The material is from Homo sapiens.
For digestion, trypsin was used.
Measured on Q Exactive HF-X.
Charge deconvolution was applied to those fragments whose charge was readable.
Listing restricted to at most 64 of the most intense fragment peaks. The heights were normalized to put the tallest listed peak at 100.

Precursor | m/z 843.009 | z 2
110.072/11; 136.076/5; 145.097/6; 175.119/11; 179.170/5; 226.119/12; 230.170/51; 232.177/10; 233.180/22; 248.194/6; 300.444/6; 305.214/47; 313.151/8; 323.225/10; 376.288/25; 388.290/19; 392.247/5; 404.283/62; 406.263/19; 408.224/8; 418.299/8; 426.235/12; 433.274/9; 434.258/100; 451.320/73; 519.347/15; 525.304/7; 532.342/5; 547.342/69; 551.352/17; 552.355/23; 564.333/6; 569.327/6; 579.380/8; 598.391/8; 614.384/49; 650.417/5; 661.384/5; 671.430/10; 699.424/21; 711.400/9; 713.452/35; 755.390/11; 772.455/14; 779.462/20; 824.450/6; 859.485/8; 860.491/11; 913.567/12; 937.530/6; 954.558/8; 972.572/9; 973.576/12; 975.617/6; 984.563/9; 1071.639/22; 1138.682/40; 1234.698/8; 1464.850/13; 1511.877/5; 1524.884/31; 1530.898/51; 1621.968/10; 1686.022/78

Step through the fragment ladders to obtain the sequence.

Converting the precursor at m/z 843.009 (2+) to neutral mass gives 1684.003 Da.

y-ion ladder, read starting at the C-terminus, from H2O plus a proton (19.018):
y1 451.320: +432.302 = K(+304.21)
y2 614.384: +163.064 = Y
y3 713.452: +99.068 = V
y5 913.567: +200.115 = a gap consistent with L/I + S, or T + V
y7 1138.682: +225.115 = a gap consistent with P + Q
Between the last y ion and the whole peptide (MH+): 546.33 = a gap consistent with E + L/I, after taking off the terminal +304.21

Start at 1.007 (a proton) and follow the b series from the N-terminus:
b1 434.258: +433.251 = E with the terminal +304.21
b2 547.342: +113.084 = L/I
b4 772.455: +225.113 = a gap consistent with P + Q
b5 859.485: +87.030 = S
b6 972.572: +113.087 = L/I
b7 1071.639: +99.067 = V
b8 1234.698: +163.059 = Y
From: last b ion; to: whole peptide (MH+ - H2O); difference: 432.30 = K(+304.21)

These singly charged ions give only part of the sequence: (+304.21)-EL[gap 225.113]SLVYK(+304.21). I and L are not distinguished.

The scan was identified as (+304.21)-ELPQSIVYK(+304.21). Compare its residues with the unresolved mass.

PQ weighs 225.111, for the gap of 225.113.
Whole peptide: calculated 1684.006 Da, measured 1684.003.

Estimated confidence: 99%
Peak assignments: y1 451.320; y2 614.384; y3 713.452; y5 913.567; y7 1138.682; b1 434.258; b2 547.342; b4 772.455; b5 859.485; b6 972.572; b7 1071.639; b8 1234.698; b6-H2O 954.558; a1 406.263; a2 519.347; internal PQS 313.151; internal LPQS 426.235; internal PQSIV 525.304; Y immonium 136.076; cleaved tag 305.214